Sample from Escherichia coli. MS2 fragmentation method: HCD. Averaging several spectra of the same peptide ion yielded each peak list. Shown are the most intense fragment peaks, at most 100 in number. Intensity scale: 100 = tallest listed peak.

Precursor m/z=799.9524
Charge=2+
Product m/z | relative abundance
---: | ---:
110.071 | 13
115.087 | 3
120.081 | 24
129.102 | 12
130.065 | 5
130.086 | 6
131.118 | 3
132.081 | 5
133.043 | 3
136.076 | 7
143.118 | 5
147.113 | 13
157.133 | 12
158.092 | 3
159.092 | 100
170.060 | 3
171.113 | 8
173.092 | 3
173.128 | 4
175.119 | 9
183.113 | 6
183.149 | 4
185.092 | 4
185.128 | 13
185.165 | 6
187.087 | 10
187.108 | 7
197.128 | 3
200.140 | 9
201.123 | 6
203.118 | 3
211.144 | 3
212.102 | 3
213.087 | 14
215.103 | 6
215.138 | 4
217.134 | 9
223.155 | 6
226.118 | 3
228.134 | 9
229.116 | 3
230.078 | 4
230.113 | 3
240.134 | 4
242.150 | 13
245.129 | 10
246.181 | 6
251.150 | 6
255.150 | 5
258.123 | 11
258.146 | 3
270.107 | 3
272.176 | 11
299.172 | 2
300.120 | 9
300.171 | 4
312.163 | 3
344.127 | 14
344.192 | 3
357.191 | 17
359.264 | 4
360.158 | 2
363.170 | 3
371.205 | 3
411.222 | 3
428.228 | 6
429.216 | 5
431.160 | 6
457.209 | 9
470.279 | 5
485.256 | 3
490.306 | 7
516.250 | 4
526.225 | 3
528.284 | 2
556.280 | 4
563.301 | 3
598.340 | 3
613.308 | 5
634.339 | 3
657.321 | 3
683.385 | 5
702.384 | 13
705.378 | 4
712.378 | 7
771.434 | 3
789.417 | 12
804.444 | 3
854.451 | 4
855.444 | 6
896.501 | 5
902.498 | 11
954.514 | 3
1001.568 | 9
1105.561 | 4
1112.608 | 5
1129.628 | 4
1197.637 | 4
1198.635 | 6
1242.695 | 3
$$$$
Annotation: 147.113 y(1) | 246.181 y(2) | 359.264 y(3) | 490.306 y(4) | 702.384 y(6) | 789.417 y(7) | 902.498 y(8) | 1001.568 y(9) | 1129.628 y(10) | 171.113 b(2) | 357.191 b(3) | 470.279 b(4) | 598.340 b(5) | 129.102 y(1)-H2O | 130.086 y(1)-NH3 | 1112.608 y(10)-NH3 | 143.118 a(2) | 300.120 internal SPD | 344.127 internal PDM | 360.158 internal DML | 371.205 internal AWL | 428.228 internal WLQ | 431.160 internal SPDM | 457.209 internal PDML | 556.280 internal PDMLV | 159.092 Imm-W
Assignment: VAWLQVISPDMLVK
ID confidence: confident
Not ruled out: none in contention
Modifications: none; Intensity explained: 42%; Bonds covered: 11 of 13; Protein: Peptidoglycan D,D-transpeptidase FtsI (ftsI, P0AD68); Location: 42-55; Order not shown by the fragments: V1-A2, P9-D10